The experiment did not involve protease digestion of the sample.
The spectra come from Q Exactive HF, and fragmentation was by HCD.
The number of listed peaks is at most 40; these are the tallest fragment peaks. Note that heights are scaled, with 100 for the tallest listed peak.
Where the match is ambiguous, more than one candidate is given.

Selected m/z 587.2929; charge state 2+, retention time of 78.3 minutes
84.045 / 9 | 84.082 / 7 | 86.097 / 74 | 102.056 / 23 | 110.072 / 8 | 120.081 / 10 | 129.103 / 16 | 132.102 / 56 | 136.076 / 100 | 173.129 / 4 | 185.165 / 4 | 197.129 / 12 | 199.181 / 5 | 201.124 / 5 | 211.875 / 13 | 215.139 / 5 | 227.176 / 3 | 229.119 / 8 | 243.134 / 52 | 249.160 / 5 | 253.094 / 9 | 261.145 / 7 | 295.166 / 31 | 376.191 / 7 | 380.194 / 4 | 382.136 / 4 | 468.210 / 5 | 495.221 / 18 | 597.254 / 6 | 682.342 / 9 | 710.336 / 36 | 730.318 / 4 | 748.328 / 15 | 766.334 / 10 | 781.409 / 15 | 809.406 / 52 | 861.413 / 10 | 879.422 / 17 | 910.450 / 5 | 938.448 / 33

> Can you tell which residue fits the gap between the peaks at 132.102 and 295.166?
The gap is 163.064, which matches tyrosine (Y), residue mass 163.063.

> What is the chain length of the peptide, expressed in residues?
The peptide has 10 residues.

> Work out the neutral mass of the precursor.
M = (m/z − 1.00728) × 2 = 1172.571 Da.

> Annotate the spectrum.
y1 +L 132.102, y2 +Y 295.166, b2 +LE 243.134, b3 +H 380.194, b4 +D 495.221, b7 +PSS 766.334, b8 +I 879.422, b7-18 748.328, b8-18 861.413, a2 215.139, int. SI-28 173.129, int. SI 201.124, int. HD 253.094, int. EHD 382.136, Imm-E-18 84.045, Imm-L/I 86.097, Imm-E 102.056, Imm-H 110.072, Imm-Y 136.076

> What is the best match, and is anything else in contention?
LEHDPSSIYL (confidence 0.99)